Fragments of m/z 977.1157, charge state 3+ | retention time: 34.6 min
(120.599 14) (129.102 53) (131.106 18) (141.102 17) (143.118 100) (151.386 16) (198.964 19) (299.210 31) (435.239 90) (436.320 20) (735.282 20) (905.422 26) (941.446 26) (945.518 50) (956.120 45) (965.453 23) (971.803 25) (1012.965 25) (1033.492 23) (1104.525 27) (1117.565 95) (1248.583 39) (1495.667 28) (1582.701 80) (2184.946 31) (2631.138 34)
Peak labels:
y3 +C[Carbamidomethyl]KK	435.239
y9	945.518
y11 +GD	1117.565
y14 +SC[Carbamidomethyl]M	1495.667
y15 +S	1582.701
y21++	1012.965
y22 +C[Carbamidomethyl]	2184.946
y26	2631.138
b2 +IK[Carbamidomethyl]	299.210
b7	905.422
b9 +AG	1033.492
b10 +A	1104.525
b12 +SG	1248.583
y1-H2O	129.102
b2-H2O++	141.102
Interpretation: IK[Carbamidomethyl]DAM[Oxidation]IC[Carbamidomethyl]AGASGVSSC[Carbamidomethyl]MGDSGGPLVC[Carbamidomethyl]KK (very weak, 25%); alternatively [Carbamidomethyl]-IKDAM[Oxidation]IC[Carbamidomethyl]AGASGVSSC[Carbamidomethyl]MGDSGGPLVC[Carbamidomethyl]KK (very weak, 10%); alternatively something else (moderate, 65%)
Precursor neutral mass: 2928.325 Da

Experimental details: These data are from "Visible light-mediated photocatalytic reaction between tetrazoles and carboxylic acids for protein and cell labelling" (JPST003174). Digestion enzyme: trypsin. Which fragmentation method? HCD.